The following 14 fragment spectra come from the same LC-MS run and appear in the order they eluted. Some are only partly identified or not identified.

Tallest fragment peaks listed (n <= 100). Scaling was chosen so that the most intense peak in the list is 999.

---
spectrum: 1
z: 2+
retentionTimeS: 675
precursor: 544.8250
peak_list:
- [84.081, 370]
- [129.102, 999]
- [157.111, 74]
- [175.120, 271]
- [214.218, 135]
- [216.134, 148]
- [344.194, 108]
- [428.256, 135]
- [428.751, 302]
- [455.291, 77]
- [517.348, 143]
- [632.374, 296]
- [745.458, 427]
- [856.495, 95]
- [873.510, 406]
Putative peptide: SKQIDKTLR
Conf.: fairly high
Matched intensity: 68%
Assignments:
- y1, 175.120
- y4, 517.348
- y5, 632.374
- y6, 745.458
- y7, 873.510
- b2, 216.134
- b3, 344.194
- y7-NH3, 856.495
- y7-H2O++, 428.256
- y7-NH3++, 428.751
- imm K-NH3, 84.081

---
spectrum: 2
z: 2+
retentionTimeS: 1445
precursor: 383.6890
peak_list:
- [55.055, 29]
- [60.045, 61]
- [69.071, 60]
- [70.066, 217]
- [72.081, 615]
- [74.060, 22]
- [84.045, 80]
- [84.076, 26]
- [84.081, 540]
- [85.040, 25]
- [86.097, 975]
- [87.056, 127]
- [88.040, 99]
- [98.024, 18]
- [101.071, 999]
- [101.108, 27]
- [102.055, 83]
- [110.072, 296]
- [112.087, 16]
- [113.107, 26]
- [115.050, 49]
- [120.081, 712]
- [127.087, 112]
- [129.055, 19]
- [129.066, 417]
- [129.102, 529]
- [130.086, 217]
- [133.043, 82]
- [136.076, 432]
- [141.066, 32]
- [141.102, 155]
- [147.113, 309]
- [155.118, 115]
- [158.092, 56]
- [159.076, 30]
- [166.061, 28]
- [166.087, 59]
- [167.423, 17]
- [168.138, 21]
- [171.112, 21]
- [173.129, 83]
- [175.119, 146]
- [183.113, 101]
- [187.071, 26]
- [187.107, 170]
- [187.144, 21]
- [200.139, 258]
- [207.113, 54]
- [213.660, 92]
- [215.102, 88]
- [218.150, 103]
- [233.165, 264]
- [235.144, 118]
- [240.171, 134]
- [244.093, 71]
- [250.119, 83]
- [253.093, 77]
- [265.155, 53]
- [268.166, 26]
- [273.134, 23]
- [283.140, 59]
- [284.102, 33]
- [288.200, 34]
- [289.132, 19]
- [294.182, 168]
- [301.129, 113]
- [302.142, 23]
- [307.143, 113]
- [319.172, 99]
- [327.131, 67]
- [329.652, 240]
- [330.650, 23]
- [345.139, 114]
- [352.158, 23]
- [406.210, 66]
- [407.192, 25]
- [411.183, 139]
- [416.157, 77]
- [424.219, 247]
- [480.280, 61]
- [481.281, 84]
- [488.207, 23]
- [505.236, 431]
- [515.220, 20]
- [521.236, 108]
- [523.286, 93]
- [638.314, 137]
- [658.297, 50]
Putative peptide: not identified

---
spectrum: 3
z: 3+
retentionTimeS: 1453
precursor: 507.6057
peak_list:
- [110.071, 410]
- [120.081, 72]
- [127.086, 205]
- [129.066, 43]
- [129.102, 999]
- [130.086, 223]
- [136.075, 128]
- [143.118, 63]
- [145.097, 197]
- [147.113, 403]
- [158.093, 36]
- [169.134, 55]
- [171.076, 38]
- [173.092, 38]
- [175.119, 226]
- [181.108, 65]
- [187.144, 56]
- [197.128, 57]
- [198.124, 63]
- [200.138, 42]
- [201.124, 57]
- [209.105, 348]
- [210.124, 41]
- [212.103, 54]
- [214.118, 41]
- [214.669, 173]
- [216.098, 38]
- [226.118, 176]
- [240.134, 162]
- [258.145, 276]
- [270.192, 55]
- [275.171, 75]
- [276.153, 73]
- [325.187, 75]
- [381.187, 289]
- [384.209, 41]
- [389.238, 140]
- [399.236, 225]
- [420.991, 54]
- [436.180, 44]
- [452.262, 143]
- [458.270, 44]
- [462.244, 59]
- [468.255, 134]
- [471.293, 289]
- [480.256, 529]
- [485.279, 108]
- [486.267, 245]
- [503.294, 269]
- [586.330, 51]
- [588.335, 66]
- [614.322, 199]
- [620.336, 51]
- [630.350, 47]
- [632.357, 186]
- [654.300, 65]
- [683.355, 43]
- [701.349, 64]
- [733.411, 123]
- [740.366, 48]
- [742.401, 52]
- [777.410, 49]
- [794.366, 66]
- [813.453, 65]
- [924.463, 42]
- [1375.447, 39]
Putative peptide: RLESQSSTGSVLEK
Conf.: fairly high
Matched intensity: 41%
Assignments:
- y1, 147.113
- y2, 276.153
- y3, 389.238
- y6, 632.357
- y7, 733.411
- b2, 270.192
- b3, 399.236
- b4, 486.267
- b5, 614.322
- b6, 701.349
- y1-H2O, 129.102
- y1-NH3, 130.086
- y2-H2O, 258.145
- b2-NH3++, 127.086
- b4-H2O, 468.255
- b6-H2O, 683.355
- a4, 458.270
- a5, 586.330

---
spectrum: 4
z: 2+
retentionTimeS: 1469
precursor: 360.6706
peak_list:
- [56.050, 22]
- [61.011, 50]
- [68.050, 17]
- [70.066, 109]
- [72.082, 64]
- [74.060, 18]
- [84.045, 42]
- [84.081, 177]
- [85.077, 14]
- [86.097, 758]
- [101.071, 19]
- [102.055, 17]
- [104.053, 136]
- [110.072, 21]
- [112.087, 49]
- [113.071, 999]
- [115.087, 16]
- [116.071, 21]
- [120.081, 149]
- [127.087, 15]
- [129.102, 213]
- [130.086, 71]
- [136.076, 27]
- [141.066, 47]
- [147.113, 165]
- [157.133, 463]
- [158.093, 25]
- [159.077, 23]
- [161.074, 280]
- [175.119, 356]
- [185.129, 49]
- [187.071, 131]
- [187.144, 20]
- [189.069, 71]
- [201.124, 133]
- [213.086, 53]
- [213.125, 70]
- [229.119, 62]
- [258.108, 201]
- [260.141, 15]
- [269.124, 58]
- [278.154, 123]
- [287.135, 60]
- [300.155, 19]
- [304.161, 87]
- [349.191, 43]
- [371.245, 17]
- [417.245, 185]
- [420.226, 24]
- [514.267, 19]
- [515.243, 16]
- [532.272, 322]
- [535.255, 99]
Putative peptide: unassigned

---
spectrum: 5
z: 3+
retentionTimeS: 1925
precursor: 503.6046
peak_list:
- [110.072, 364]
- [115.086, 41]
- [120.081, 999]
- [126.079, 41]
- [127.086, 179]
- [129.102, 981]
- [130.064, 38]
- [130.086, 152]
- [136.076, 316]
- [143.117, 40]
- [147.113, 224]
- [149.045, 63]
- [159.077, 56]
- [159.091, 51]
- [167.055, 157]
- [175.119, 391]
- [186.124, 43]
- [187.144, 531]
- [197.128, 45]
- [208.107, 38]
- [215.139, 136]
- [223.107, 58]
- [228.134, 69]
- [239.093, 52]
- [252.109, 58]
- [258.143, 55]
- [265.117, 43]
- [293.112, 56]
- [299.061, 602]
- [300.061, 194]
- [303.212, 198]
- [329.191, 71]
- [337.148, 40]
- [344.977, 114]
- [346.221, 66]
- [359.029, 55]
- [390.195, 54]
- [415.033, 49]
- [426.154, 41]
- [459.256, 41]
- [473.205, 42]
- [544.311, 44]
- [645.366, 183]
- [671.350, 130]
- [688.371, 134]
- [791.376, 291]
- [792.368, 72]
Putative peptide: no reliable match

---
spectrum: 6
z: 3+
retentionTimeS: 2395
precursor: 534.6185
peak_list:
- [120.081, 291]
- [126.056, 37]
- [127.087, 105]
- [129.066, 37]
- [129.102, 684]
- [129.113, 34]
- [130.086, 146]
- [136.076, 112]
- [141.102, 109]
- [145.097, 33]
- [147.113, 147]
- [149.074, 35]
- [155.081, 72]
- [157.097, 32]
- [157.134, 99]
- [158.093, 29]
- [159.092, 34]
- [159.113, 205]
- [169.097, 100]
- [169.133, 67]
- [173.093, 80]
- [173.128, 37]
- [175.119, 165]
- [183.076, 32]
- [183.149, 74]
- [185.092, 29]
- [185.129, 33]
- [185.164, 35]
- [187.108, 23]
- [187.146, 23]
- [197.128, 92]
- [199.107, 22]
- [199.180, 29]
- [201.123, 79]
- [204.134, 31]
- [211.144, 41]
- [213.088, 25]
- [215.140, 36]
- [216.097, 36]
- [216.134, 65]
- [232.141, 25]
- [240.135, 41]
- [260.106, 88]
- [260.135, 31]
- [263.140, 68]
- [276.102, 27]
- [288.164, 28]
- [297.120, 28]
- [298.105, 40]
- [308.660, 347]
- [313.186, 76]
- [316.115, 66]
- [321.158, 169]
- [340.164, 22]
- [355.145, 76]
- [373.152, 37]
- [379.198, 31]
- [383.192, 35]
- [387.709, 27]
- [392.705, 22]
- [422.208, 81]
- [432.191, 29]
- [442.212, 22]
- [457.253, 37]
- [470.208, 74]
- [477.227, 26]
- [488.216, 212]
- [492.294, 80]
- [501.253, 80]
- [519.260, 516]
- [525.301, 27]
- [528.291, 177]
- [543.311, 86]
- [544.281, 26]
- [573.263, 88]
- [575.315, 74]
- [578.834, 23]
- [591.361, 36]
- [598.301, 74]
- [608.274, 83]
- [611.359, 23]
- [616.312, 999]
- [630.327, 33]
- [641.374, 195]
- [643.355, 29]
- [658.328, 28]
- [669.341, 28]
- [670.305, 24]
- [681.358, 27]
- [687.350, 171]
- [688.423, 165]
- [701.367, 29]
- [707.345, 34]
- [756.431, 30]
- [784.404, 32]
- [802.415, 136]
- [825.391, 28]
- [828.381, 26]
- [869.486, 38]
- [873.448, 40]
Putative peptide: unknown
Part of the spectrum fits: EADILAANPR (2+), giving y1 175.119, b3 316.115, y4 457.253, y5 528.291, y6 641.374, y8 869.486

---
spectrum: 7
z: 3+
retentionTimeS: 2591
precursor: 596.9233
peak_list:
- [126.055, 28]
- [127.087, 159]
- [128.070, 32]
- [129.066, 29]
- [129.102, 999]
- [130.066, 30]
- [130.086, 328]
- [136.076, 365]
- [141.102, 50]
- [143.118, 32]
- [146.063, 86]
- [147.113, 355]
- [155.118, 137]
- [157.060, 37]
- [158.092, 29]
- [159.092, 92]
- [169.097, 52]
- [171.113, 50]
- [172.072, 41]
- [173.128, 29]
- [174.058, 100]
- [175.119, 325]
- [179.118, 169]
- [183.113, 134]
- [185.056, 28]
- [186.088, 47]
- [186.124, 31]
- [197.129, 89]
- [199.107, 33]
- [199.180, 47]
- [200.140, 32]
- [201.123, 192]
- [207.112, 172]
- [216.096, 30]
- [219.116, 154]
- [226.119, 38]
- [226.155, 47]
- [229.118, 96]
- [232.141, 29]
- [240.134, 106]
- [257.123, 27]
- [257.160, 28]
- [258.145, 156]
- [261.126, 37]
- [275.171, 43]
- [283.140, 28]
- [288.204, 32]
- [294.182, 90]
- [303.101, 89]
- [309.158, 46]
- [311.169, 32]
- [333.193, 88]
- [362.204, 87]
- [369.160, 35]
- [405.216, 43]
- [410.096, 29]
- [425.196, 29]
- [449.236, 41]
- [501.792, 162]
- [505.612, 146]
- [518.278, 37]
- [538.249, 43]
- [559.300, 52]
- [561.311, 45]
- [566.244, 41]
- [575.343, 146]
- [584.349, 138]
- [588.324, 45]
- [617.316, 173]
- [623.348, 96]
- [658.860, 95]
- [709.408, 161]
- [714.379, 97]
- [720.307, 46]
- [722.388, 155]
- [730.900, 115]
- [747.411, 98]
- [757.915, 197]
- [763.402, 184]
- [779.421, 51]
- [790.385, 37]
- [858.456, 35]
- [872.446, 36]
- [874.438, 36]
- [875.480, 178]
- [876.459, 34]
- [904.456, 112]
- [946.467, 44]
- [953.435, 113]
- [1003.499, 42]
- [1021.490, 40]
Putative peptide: unidentified

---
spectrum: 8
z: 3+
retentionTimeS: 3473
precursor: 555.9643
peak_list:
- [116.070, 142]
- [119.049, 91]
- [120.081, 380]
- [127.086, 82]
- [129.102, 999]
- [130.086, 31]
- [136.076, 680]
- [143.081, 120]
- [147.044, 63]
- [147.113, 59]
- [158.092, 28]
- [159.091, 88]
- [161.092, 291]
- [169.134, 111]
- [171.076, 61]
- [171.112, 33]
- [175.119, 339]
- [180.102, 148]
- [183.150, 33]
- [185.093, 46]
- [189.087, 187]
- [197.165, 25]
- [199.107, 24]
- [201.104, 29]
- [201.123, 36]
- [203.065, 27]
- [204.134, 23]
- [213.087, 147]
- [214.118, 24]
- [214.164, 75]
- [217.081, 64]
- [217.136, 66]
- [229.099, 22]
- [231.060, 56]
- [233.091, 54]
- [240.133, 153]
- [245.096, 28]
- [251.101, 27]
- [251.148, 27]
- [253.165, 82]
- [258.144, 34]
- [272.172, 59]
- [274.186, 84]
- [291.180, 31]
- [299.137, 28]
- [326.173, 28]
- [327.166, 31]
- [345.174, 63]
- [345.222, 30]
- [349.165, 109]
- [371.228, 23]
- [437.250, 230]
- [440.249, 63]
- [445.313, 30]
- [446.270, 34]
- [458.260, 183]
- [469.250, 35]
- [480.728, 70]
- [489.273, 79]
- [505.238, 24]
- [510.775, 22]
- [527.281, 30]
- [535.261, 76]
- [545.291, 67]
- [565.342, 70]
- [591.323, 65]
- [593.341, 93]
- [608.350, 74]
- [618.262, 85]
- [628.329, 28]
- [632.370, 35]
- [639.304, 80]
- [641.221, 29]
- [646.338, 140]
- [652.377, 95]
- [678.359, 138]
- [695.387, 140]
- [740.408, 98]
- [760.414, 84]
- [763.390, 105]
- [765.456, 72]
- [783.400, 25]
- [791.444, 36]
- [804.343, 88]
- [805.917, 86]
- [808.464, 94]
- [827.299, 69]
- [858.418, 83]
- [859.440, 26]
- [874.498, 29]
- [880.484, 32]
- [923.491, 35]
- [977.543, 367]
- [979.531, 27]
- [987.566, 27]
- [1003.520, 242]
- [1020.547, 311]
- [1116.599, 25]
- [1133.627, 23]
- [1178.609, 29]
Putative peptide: unknown

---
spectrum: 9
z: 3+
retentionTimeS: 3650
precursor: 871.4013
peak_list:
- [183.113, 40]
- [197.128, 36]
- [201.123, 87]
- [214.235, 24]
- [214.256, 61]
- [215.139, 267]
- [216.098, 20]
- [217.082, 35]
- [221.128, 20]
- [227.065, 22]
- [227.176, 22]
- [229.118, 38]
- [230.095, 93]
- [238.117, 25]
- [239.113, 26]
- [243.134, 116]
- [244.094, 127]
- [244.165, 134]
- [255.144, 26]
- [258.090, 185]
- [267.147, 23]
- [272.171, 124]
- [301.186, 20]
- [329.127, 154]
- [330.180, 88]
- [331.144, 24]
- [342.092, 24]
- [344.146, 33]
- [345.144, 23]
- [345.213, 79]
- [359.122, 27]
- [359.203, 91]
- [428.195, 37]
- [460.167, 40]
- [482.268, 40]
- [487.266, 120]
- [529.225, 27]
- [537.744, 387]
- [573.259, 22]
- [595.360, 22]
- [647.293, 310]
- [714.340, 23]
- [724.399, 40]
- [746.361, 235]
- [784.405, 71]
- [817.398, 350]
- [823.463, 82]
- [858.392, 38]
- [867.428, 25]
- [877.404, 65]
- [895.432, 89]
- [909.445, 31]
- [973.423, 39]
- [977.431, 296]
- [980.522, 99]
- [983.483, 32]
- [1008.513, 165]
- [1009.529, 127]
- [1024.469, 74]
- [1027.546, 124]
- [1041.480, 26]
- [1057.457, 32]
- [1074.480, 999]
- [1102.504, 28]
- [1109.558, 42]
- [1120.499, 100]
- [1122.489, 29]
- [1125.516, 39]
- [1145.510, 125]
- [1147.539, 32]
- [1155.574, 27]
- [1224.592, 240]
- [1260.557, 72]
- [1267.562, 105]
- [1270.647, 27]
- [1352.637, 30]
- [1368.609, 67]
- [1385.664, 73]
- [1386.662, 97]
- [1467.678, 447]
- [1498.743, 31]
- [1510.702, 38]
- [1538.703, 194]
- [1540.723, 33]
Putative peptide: LGDFDGSSQVSSNYSHERMRSPR
Conf.: very low
Assignments:
- y2, 272.171
- y3, 359.203
- y9, 1155.574
- y2-NH3, 255.144
- y18-NH3++, 1024.469

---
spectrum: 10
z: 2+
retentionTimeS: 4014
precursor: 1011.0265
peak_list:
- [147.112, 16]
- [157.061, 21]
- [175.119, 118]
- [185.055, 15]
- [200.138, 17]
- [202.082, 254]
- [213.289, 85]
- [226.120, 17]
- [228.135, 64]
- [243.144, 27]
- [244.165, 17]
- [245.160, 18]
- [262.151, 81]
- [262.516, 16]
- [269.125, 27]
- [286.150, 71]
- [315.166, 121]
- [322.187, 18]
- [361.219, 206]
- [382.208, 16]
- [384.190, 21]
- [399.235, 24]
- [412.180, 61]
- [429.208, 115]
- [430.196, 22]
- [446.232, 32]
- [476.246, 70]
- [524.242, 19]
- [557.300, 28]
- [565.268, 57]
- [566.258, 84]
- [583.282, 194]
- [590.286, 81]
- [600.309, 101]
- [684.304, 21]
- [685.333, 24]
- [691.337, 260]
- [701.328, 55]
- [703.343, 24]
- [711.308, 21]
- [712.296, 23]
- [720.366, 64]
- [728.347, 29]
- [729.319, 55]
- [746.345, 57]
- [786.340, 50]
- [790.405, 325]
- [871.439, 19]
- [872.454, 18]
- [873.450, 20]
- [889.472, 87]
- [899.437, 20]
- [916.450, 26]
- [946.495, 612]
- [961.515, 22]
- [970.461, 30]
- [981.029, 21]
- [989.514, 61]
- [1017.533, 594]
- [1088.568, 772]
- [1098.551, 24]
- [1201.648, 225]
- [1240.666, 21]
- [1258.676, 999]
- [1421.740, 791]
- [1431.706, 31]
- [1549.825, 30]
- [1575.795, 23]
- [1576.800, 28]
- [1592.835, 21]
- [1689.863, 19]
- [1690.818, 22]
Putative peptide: unidentified

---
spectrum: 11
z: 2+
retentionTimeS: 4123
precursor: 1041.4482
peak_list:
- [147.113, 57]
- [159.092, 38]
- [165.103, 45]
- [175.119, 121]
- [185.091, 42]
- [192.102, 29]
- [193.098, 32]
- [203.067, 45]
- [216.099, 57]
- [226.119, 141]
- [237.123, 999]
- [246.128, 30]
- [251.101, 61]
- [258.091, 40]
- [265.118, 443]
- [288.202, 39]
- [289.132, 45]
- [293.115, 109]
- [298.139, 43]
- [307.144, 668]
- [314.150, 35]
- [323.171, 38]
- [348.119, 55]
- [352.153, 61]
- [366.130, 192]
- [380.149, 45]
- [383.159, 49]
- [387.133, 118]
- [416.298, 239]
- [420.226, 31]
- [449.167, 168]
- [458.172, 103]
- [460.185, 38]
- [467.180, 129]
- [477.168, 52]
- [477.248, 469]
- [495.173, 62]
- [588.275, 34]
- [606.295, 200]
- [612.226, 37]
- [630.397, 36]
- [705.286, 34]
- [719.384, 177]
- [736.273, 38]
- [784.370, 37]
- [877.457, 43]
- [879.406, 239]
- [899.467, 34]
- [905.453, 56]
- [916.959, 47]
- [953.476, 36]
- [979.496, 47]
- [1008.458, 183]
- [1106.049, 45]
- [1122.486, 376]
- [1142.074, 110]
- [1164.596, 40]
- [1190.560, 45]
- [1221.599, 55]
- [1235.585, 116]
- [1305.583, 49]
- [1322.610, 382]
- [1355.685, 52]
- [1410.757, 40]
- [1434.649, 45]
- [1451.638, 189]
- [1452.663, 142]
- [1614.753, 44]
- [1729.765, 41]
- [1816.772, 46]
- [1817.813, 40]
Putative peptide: unknown

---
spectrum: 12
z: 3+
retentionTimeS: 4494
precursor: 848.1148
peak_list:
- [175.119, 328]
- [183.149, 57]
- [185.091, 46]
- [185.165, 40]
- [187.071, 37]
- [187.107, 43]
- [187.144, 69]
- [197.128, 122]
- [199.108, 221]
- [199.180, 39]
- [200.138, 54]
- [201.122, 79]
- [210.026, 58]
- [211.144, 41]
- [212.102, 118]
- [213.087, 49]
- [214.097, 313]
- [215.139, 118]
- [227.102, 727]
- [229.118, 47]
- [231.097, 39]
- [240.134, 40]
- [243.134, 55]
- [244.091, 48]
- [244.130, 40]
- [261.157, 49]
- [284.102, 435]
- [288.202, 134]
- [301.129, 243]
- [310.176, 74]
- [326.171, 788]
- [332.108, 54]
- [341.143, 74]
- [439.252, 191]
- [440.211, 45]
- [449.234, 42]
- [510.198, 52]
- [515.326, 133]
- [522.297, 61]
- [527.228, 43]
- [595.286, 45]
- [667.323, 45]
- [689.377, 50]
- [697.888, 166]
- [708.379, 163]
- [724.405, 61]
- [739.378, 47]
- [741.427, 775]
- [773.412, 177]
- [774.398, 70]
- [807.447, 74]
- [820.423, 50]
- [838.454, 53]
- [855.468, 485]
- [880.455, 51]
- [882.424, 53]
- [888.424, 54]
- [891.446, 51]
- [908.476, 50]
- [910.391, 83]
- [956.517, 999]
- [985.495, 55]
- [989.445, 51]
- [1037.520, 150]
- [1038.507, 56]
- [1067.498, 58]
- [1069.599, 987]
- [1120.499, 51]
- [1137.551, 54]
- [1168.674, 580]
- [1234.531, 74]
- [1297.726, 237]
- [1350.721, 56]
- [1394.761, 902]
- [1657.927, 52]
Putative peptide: not identified
Part of the spectrum fits: WNPEVITNPENIIR (2+), giving y1 175.119, y2 288.202, b2 301.129, y4 515.326, b4 527.228, b6 739.378, y6 741.427, y7 855.468, y8 956.517, y9 1069.599, y10 1168.674, y12 1394.761

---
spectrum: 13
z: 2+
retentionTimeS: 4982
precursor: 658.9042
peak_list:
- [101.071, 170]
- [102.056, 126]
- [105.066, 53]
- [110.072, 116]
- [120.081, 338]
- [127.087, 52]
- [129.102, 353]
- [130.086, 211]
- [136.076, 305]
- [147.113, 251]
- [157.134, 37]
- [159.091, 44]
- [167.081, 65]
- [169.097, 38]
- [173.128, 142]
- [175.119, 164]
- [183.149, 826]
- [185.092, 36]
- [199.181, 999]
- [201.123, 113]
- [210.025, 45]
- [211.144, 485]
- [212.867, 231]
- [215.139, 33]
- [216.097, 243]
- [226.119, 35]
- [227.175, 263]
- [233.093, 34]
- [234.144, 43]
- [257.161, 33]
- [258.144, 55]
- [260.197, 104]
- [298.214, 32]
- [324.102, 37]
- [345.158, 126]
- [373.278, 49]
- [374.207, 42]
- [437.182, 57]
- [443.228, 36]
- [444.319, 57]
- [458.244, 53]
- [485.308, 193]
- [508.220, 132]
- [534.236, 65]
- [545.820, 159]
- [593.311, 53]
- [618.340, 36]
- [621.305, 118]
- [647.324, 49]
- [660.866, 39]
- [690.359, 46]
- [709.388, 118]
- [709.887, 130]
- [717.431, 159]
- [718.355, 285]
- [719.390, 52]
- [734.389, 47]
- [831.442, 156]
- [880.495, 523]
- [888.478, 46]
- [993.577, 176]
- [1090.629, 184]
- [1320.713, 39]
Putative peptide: LIPLYC[Carbamidomethyl]LALLK
Conf.: high
Matched intensity: 50%
Assignments:
- y1, 147.113
- y2, 260.197
- y3, 373.278
- y4, 444.319
- y6, 717.431
- y7, 880.495
- y8, 993.577
- y9, 1090.629
- y9++, 545.820
- b2, 227.175
- y1-H2O, 129.102
- y1-NH3, 130.086
- a2, 199.181
- internal LAL, 298.214
- internal C[Carbamidomethyl]LA, 345.158
- internal PLY, 374.207
- internal LYC[Carbamidomethyl], 437.182
- internal C[Carbamidomethyl]LAL, 458.244
- internal YC[Carbamidomethyl]LA, 508.220
- internal PLYC[Carbamidomethyl], 534.236
- internal PLYC[Carbamidomethyl]L, 647.324
- internal PLYC[Carbamidomethyl]LA, 718.355
- imm Y, 136.076

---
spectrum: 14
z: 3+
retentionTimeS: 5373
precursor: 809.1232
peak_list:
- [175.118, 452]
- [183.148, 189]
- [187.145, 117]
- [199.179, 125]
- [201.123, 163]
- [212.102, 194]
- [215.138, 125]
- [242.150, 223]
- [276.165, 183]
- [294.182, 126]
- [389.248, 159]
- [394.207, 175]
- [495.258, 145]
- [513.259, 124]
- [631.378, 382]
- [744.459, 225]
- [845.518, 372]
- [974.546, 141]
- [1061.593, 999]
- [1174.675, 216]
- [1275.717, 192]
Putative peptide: no reliable match

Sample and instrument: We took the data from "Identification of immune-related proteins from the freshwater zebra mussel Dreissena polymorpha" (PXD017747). Species: Dreissena polymorpha. enzyme=trypsin. Instrument of acquisition: Q Exactive HF.